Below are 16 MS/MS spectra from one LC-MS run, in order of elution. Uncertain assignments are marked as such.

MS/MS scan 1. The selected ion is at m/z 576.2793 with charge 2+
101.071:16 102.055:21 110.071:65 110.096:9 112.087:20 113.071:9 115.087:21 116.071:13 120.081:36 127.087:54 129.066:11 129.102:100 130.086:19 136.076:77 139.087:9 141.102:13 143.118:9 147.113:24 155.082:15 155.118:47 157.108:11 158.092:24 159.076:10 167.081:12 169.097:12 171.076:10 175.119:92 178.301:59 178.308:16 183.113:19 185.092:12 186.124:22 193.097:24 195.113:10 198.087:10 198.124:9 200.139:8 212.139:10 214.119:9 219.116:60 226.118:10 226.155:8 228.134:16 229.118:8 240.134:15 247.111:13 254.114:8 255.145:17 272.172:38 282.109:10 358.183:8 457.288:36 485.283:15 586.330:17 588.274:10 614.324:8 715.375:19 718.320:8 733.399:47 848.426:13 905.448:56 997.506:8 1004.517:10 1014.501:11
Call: M(+15.99)VGDFEGKPR
Posterior probability: 99%
From protein: Titin-like (O3P69_009309, A0AAW0TA07)
Ion assignments:
  175.119 y1
  219.116 a2
  905.448 y8
  733.399 y6
  272.172 y2
  120.081 immonium F
  457.288 y4
  158.092 y1-NH3
  102.055 immonium E
  112.087 immonium R-NH3
  183.113 b2-CH4SO
  586.330 y5
  255.145 y2-NH3
  240.134 b3-CH4SO
  247.111 b2
  848.426 y7
  157.108 y1-H2O
  1004.517 y9

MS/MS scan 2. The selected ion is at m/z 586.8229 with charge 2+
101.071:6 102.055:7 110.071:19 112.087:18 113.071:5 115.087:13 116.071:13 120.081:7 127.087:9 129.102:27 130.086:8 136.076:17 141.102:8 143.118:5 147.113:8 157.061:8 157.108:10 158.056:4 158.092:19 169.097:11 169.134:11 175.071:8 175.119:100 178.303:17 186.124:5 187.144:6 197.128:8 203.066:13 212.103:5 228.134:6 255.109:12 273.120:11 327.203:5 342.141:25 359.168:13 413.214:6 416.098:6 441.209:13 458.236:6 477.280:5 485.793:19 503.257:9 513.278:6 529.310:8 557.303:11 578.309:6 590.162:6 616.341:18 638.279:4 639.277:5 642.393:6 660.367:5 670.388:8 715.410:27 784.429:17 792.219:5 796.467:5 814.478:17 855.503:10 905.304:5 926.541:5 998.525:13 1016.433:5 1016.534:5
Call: RQLDSIVGER
Posterior probability: 45%
Ion assignments:
  175.119 y1
  158.092 y1-NH3
  112.087 immonium R-NH3
  998.525 b9
  157.108 y1-H2O
  102.055 immonium E
  513.278 b4
  578.309 precursor-NH3 2+
  101.071 immonium Q
  660.367 y6
  1016.534 y9

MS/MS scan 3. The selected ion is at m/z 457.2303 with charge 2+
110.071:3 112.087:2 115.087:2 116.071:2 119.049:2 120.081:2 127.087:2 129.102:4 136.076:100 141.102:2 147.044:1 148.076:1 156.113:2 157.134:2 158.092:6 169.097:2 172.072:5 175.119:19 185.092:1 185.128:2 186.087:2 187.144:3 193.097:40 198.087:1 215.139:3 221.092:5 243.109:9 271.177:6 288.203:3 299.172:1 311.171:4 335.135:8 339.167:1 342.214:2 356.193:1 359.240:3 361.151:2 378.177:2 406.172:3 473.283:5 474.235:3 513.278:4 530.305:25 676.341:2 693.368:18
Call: GYYGNALR
Posterior probability: 98%
From protein: Laminin subunit gamma-1 (O3P69_006102, A0AAW0U5X4)
Ion assignments:
  136.076 immonium Y
  193.097 a2
  530.305 y5
  175.119 y1
  693.368 y6
  243.109 internal GNA
  335.135 internal YGN
  158.092 y1-NH3
  271.177 y2-NH3
  172.072 internal GN
  221.092 b2
  473.283 y4
  513.278 y5-NH3
  359.240 y3
  406.172 internal YGNA
  288.203 y2
  342.214 y3-NH3
  112.087 immonium R-NH3
  157.134 internal AL-CO
  676.341 y6-NH3
  185.128 internal AL
  186.087 internal NA
  299.172 internal NAL
  356.193 internal GNAL

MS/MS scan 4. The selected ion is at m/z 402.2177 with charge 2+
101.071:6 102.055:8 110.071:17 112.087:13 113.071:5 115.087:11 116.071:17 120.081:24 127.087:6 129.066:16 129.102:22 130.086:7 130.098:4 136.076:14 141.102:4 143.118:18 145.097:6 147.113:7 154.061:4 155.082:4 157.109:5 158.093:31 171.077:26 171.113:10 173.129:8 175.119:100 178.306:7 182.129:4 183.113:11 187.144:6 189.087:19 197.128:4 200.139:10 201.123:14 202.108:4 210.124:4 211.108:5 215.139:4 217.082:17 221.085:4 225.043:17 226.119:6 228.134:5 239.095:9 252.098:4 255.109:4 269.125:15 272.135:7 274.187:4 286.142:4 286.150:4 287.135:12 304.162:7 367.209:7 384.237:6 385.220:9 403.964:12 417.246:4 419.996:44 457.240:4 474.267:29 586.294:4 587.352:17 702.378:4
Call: TDLGIER
Posterior probability: 98%
From protein: FAD-binding FR-type domain-containing protein (O3P69_005147, A0AAW0UE41)
Ion assignments:
  175.119 y1
  158.093 y1-NH3
  474.267 y4
  189.087 a2
  217.082 b2
  587.352 y5
  112.087 immonium R-NH3
  287.135 y2-NH3
  102.055 immonium E
  304.162 y2
  157.109 y1-H2O
  286.150 y2-H2O
  457.240 y4-NH3
  286.142 internal DLG
  417.246 y3
  702.378 y6

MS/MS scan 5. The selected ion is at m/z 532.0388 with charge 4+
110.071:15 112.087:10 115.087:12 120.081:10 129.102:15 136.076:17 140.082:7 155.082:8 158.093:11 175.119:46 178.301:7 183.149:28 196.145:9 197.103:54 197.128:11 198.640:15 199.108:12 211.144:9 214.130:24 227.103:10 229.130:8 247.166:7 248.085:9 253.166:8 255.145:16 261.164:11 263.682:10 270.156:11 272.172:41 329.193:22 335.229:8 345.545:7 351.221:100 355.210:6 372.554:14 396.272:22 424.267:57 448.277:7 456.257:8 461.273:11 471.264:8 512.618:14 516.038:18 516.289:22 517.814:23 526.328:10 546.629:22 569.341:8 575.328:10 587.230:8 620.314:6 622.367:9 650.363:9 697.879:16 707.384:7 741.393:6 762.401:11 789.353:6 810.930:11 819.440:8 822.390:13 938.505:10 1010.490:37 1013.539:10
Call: GRPLPEGSTDIRGRLTM(+15.99)PR
Posterior probability: 90%
From protein: Basement membrane-specific heparan sulfate proteoglycan core protein-like (O3P69_003489, A0AAW0UHW4)
Ion assignments:
  424.267 b4
  197.103 b2-NH3
  175.119 y1
  272.172 y2
  1010.490 b10
  214.130 b2
  516.289 precursor-CH4SO 4+ isotope
  396.272 a4
  516.038 precursor-CH4SO 4+
  255.145 y2-NH3
  372.554 y9 3+
  261.164 b5 2+
  158.093 y1-NH3
  112.087 immonium R-NH3
  650.363 b6
  622.367 a6
  456.257 y4-CH4SO
  587.230 internal PEGSTD
  569.341 y5-CH4SO
  707.384 b7
  355.210 y3-CH4SO

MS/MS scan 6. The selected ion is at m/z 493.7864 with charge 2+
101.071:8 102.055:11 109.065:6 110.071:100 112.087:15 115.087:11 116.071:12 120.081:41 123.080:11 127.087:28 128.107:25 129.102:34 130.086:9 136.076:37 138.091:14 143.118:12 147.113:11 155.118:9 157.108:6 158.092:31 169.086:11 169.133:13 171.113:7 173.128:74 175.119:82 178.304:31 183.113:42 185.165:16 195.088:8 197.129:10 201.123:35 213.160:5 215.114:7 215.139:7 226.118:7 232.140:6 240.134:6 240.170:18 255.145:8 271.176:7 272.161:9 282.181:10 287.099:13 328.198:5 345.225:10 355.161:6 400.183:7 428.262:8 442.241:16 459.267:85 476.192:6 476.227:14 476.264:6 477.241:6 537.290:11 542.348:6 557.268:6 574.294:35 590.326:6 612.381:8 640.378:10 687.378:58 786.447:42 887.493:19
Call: VTVLDNGLR
Posterior probability: 99%
From protein: Mitochondrial-processing peptidase subunit beta (O3P69_004166, A0AAW0UGF3)
Ion assignments:
  459.267 y4
  175.119 y1
  173.128 a2
  687.378 y6
  786.447 y7
  183.113 b2-H2O
  201.123 b2
  574.294 y5
  158.092 y1-NH3
  887.493 y8
  442.241 y4-NH3
  185.165 internal VL-CO
  112.087 immonium R-NH3
  287.099 internal DNG
  143.118 internal GL-CO
  282.181 b3-H2O
  345.225 y3
  400.183 internal LDNG
  171.113 internal GL
  271.176 y2-NH3
  557.268 y5-NH3
  157.108 y1-H2O
  213.160 internal VL
  328.198 y3-NH3

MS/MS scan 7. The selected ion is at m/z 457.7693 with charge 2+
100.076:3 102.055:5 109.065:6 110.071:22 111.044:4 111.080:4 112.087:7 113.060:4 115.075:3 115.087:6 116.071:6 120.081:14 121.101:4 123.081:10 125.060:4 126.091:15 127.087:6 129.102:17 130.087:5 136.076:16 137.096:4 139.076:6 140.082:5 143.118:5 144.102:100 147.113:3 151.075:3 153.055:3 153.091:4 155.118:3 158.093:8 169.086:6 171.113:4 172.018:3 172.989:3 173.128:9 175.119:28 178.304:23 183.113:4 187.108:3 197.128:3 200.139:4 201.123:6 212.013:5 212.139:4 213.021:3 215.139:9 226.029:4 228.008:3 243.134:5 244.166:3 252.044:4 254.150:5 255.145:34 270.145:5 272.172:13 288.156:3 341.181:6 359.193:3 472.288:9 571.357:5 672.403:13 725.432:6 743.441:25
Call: ELTISVPR
Posterior probability: 40%
Ion assignments:
  255.145 y2-NH3
  175.119 y1
  672.403 y6
  272.172 y2
  215.139 a2
  158.093 y1-NH3
  112.087 immonium R-NH3
  243.134 b2
  571.357 y5
  102.055 a1

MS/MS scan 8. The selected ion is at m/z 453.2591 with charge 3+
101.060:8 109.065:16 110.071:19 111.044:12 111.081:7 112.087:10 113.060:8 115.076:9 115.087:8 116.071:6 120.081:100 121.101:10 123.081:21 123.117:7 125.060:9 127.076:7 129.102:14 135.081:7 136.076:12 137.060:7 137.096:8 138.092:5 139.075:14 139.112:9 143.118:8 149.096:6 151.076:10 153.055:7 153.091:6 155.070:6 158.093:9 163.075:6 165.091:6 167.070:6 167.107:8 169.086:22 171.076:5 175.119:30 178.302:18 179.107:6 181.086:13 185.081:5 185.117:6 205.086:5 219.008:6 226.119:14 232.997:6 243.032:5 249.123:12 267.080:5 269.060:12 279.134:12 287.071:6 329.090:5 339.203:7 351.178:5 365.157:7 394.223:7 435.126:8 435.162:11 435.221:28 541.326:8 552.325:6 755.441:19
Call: FEGLRPQIIER
Posterior probability: 45%
Ion assignments:
  120.081 immonium F
  175.119 y1
  755.441 y6
  249.123 a2
  112.087 immonium R-NH3
  158.093 y1-NH3
  541.326 y9 2+
  339.203 internal PQI

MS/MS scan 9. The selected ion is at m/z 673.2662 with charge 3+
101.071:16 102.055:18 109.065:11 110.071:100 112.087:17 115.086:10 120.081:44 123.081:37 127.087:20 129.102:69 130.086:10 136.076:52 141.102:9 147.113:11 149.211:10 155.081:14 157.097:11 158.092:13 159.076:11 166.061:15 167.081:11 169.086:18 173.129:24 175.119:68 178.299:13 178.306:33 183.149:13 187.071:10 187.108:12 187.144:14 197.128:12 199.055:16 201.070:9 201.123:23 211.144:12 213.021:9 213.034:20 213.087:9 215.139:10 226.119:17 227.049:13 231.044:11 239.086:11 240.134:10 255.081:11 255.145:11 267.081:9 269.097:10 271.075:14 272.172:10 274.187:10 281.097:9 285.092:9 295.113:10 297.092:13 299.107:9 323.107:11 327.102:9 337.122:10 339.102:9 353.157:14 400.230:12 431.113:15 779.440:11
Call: unassigned

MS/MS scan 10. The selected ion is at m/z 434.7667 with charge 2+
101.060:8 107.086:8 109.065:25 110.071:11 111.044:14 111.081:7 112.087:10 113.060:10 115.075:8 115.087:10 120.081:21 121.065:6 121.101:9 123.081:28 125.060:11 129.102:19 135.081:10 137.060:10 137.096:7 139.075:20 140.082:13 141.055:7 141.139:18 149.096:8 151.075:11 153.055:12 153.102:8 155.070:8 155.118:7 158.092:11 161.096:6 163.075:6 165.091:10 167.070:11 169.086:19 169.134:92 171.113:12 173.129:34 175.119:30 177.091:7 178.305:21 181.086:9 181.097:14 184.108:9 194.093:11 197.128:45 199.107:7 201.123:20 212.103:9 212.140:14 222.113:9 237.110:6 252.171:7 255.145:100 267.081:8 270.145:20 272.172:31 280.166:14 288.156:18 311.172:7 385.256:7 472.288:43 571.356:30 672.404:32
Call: no reliable match

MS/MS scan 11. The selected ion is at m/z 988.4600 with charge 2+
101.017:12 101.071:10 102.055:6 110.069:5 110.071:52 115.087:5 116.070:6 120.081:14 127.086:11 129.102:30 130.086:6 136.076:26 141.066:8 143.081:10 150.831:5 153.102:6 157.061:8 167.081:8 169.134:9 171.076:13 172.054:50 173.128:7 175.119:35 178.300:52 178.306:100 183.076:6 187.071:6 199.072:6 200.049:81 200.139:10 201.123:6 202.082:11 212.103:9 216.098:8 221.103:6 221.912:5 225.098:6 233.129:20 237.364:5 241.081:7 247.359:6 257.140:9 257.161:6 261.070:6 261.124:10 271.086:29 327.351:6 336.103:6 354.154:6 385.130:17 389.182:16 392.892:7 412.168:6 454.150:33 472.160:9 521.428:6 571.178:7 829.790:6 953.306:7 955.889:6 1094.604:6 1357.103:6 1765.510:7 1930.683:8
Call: unidentified

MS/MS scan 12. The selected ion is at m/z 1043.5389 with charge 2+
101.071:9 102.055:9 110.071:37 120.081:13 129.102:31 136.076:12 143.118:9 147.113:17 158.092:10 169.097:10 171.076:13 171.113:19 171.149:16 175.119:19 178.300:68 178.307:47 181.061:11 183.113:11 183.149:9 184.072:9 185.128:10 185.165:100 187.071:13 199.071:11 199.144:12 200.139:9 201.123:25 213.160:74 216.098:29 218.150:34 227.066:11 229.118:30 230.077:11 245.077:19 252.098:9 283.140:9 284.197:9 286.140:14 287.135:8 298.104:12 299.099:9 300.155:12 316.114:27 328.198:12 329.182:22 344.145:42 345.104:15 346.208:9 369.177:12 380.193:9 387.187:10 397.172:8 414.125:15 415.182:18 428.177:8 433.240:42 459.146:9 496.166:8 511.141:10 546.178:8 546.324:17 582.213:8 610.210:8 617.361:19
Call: LVVEDAVNDDNSVVALSQAK
Posterior probability: 90%
From protein: vesicle-fusing ATPase (O3P69_012984, A0AAW0TRK6)
Ion assignments:
  185.165 a2
  213.160 b2
  344.145 internal VED
  433.240 y4
  218.150 y2
  129.102 y1-H2O
  316.114 internal EDA
  201.123 y2-NH3
  329.182 y3-NH3
  617.361 y6
  415.182 internal VEDA
  546.324 y5
  147.113 y1
  345.104 internal NDD
  286.140 internal DAV
  298.104 internal EDA-H2O
  328.198 y3-H2O
  346.208 y3
  284.197 internal VAL
  200.139 y2-H2O
  101.071 immonium Q
  459.146 internal NDDN
  102.055 immonium E
  287.135 internal SQA

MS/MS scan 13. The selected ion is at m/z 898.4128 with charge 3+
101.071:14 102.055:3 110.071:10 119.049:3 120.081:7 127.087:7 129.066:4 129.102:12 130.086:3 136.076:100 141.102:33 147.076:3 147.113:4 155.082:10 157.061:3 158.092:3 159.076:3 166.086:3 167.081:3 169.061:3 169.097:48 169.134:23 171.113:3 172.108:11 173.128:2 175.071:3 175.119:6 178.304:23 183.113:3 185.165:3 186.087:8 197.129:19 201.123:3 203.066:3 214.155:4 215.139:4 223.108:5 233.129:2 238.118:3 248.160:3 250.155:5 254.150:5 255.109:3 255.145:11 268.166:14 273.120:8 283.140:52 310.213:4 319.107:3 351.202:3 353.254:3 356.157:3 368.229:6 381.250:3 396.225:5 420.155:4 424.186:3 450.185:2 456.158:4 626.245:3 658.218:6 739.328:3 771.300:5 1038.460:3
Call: no reliable match

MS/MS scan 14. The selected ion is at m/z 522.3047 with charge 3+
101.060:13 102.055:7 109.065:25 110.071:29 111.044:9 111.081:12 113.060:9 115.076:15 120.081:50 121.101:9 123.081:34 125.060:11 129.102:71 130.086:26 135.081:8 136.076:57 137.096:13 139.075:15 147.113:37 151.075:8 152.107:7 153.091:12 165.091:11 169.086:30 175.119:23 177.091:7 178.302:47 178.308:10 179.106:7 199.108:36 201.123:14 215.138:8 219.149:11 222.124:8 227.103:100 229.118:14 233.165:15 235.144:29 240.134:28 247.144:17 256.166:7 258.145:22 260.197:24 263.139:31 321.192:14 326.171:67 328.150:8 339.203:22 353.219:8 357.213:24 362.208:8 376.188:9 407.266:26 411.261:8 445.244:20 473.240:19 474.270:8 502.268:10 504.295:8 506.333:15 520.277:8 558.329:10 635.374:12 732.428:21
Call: TTLLTFILSEWLK
Posterior probability: 90%
Ion assignments:
  129.102 y1-H2O
  120.081 immonium F
  147.113 y1
  130.086 y1-NH3
  260.197 y2
  732.428 y12 2+
  411.261 b4-H2O
  102.055 immonium E

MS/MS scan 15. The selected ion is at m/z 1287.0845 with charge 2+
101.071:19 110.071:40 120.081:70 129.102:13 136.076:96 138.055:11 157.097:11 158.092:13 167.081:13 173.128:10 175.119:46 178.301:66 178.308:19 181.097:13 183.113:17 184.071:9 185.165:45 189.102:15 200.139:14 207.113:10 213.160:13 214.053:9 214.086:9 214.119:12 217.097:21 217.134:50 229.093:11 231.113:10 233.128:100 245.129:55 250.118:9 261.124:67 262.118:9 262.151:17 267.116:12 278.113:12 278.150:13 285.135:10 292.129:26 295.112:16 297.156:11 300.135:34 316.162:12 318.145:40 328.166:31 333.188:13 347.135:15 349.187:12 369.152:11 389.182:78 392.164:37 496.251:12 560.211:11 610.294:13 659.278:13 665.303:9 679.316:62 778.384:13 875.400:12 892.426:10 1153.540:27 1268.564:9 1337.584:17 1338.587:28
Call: unassigned

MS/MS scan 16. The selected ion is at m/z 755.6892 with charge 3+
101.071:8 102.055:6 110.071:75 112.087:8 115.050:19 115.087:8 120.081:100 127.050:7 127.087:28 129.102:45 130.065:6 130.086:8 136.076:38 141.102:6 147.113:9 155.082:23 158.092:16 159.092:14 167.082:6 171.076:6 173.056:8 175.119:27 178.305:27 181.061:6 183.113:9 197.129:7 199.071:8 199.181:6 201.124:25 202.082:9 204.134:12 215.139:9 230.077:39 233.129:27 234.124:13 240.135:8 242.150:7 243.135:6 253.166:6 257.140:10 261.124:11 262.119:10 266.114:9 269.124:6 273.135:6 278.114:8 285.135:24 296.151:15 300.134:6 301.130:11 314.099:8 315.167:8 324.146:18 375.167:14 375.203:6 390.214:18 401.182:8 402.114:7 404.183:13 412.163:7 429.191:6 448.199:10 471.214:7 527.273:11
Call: GGDLEGPYNFLQYHFHWGK
Posterior probability: 55%
Ion assignments:
  120.081 immonium F
  110.071 immonium H
  129.102 y1-H2O
  230.077 b3
  136.076 immonium Y
  115.050 b2
  390.214 y3
  159.092 immonium W
  375.167 internal PYN
  204.134 y2
  527.273 y4
  448.199 internal YHF
  147.113 y1
  202.082 a3
  101.071 immonium Q
  130.086 y1-NH3
  471.214 internal FHW
  102.055 immonium E
  429.191 internal QYH
  375.203 internal NFL

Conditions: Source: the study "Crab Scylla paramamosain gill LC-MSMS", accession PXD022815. Species of origin: Scylla paramamosain. The enzyme used for digestion was trypsin. The mass spectrometer used was Orbitrap Fusion Lumos, with HCD as the fragmentation method.